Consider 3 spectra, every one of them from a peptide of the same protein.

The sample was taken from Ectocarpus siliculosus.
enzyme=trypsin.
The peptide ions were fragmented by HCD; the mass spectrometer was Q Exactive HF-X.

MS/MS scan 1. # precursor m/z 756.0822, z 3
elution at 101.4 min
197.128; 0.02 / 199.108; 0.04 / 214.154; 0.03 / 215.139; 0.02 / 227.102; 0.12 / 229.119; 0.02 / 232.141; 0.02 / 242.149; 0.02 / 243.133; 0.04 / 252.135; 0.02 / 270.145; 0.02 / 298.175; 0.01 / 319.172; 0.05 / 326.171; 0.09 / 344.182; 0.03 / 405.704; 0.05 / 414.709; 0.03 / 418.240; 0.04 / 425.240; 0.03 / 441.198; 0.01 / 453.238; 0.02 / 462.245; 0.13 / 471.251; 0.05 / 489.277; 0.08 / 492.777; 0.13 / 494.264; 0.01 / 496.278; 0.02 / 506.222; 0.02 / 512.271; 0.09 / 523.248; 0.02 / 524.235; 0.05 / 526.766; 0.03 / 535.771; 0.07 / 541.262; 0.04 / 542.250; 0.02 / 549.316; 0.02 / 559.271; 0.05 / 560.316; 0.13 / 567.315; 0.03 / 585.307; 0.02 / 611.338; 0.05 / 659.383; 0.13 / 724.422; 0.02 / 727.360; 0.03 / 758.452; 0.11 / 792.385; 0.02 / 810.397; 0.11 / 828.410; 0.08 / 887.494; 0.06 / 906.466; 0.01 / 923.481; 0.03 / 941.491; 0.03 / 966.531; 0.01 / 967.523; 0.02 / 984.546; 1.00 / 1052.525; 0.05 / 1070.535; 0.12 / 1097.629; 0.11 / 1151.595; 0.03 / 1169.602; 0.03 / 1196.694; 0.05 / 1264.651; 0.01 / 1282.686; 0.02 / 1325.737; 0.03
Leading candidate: QLDTTPATIEVLPEVVAAVSGR
Chance of being right: 0.99
Interpreted peaks: y2 = 232.14, y3 = 319.17, y4 = 418.24, y5 = 489.28, y6 = 560.32, y7 = 659.38, y8 = 758.45, y9 = 887.49, y10 = 984.55, y10++ = 492.78, y11 = 1097.63, y11++ = 549.32, y12 = 1196.69, y13 = 1325.74, b2 = 242.15, b5 = 559.27, b7 = 727.36, b8 = 828.41, b9 = 941.49, b10 = 1070.54, b11 = 1169.60, b12 = 1282.69, y10-H2O = 966.53, y10-NH3 = 967.52, b4-NH3 = 441.20, b5-H2O = 541.26, b5-NH3 = 542.25, b8-H2O = 810.40, b9-H2O = 923.48, b10-H2O = 1052.53, b11-H2O = 1151.60, a2 = 214.15, internal TI-H2O = 197.13, internal TP = 199.11, internal TI = 215.14, internal PE = 227.10, internal LD = 229.12, internal IE = 243.13, internal TPA-H2O = 252.14, internal TPA = 270.15, internal PEV = 326.17, internal TIE = 344.18, internal PEVV = 425.24, internal PEVVA = 496.28, internal PATIE = 512.27, internal PEVVAA = 567.32, internal PATIEV = 611.34

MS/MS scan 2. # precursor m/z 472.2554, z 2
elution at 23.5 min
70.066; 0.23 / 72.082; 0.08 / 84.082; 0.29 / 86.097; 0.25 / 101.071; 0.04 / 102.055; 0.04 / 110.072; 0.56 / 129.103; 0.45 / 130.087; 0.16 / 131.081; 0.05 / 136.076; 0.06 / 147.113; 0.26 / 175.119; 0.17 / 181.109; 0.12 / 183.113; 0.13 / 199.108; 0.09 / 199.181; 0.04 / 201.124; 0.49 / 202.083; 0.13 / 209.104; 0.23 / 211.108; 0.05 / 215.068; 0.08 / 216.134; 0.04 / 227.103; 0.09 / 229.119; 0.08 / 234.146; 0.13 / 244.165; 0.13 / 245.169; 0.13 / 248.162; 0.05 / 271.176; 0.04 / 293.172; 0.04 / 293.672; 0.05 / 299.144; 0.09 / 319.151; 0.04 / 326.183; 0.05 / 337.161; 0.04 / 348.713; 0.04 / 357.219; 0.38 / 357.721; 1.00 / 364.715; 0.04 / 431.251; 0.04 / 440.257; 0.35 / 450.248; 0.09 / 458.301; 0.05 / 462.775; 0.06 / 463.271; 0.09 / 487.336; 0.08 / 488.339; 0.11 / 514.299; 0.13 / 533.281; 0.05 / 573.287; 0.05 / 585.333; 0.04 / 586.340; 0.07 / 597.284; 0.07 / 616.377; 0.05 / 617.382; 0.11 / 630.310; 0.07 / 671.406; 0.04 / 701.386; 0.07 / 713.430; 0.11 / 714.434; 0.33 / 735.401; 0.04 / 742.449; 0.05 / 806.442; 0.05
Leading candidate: HAQLM(+15.99)LSK
Chance of being right: 0.99
Interpreted peaks: y1 = 147.11, y2 = 234.15, y6 = 735.40, y7 = 806.44, b2 = 209.10, b3 = 337.16, b4 = 450.25, b5 = 597.28, b5++ = 299.14, y1-H2O = 129.10, y1-NH3 = 130.09, y2-H2O = 216.13, y6-CH4SO = 671.41, y7-CH4SO = 742.45, b3-H2O = 319.15, b5-CH4SO = 533.28, a2 = 181.11, precursor-CH4SO++ = 440.26, K-NH3 immonium = 84.08, L/I immonium = 86.10, Q immonium = 101.07, H immonium = 110.07

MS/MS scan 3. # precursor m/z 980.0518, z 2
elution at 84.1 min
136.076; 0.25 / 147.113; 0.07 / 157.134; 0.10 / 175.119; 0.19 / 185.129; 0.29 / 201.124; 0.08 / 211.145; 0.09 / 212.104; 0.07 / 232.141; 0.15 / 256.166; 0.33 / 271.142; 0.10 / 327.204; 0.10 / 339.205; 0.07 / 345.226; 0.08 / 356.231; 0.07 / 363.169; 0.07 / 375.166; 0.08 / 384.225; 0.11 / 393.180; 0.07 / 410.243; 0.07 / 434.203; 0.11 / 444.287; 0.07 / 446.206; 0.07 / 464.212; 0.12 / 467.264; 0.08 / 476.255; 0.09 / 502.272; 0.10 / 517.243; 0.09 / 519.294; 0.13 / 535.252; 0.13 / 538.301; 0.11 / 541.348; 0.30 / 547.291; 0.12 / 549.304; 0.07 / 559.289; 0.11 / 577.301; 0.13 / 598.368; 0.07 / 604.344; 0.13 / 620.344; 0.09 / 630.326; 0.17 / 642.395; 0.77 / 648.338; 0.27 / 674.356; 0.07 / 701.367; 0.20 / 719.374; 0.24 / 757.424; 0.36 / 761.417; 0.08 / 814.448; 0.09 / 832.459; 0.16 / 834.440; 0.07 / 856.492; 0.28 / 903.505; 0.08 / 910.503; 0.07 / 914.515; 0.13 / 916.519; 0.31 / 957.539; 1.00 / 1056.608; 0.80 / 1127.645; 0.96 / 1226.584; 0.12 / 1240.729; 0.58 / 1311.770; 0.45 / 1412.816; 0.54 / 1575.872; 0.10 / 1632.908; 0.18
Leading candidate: ALAAGYTALAVTVDTPVLGR
Chance of being right: 0.99
Interpreted peaks: y1 = 175.12, y2 = 232.14, y3 = 345.23, y5 = 541.35, y6 = 642.40, y7 = 757.42, y8 = 856.49, y9 = 957.54, y10 = 1056.61, y11 = 1127.65, y12 = 1240.73, y13 = 1311.77, y14 = 1412.82, y15 = 1575.87, y16 = 1632.91, b2 = 185.13, b3 = 256.17, b4 = 327.20, b5 = 384.23, b6 = 547.29, b7 = 648.34, b8 = 719.37, b9 = 832.46, b10 = 903.51, b7-H2O = 630.33, b8-H2O = 701.37, b9-H2O = 814.45, a2 = 157.13, a5 = 356.23, a6 = 519.29, a7 = 620.34, internal VT = 201.12, internal AAGY = 363.17, internal AGYT = 393.18, Y immonium = 136.08

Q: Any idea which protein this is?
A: Glycolate Oxidase (GOX, D8LDI6).

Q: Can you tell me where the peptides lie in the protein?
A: HAQLMLSK (35-42), ALAAGYTALAVTVDTPVLGR (169-188), QLDTTPATIEVLPEVVAAVSGR (288-309).

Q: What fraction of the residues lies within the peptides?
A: 13%, that is 50 of 394 residues.